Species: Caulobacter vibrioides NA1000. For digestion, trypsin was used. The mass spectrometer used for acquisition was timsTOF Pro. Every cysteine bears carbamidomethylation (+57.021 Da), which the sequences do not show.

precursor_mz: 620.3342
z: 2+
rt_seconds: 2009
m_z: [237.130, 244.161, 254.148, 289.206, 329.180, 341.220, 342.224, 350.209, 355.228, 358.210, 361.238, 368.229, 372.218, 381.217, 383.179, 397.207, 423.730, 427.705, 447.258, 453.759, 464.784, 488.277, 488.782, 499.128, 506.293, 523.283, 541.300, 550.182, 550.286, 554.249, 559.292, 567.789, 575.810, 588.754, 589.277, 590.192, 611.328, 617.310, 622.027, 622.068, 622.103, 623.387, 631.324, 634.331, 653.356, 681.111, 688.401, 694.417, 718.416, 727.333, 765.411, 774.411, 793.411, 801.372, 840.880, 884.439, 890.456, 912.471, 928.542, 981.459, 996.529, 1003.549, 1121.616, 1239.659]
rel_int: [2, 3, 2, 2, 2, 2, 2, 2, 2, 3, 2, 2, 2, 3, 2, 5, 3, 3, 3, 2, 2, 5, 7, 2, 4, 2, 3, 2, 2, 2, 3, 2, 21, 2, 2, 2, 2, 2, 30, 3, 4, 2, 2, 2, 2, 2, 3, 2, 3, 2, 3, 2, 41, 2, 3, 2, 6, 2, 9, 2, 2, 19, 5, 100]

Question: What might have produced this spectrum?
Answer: SRPFAPHPLFA, probability 99%

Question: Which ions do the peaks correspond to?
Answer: y3 = 350.209, y4 = 447.258, y9 = 996.529, b5 = 559.292, b7 = 793.411, b7²⁺ = 397.207, b8 = 890.456, b9 = 1003.549, b10²⁺ = 575.810, a7 = 765.411, precursor-H2O²⁺ = 611.328, precursor = 1239.659, int. PLF = 358.210

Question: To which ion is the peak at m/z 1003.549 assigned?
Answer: Peak m/z 1003.549 -> b9: the first 9 residues (SRPFAPHPL), charge 1+.

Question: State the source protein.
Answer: CTP synthase (pyrG, B8GW64), residues 527 to 537.

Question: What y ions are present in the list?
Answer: y3, y4 and y9.

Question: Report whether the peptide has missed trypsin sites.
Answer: No missed cleavages.